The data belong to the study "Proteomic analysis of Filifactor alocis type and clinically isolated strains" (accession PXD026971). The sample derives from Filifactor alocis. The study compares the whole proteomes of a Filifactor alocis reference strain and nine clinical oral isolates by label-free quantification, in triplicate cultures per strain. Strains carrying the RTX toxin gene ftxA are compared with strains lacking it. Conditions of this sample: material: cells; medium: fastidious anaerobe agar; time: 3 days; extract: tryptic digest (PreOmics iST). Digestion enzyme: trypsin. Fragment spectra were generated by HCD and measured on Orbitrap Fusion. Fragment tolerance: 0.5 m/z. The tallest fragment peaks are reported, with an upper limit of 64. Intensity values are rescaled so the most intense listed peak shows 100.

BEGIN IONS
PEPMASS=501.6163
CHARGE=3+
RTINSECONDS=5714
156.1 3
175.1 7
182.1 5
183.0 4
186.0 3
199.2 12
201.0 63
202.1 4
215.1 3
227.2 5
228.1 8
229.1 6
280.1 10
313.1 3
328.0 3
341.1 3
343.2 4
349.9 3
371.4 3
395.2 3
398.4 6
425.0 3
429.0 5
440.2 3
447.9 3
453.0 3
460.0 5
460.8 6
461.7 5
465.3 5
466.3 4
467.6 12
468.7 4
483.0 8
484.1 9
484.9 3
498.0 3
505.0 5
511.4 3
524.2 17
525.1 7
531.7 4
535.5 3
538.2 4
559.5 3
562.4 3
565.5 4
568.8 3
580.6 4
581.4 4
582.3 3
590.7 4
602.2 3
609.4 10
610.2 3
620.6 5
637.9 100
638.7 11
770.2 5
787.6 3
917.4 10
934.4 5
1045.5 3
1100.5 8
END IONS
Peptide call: DLGGLIFLDLRDR
Conf.: 99%
PTMs: none; Elemental formula: C67H111N19O20; Bonds covered: 7 of 12; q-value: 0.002
Peak identities: y11 2+ 637.9; a2 201.0; y8 2+ 524.2; y7 2+ 467.6; y4 2+ 280.1; y10 2+ 609.4; y7-NH3 917.4; y1 175.1; y7 934.4; b4 343.2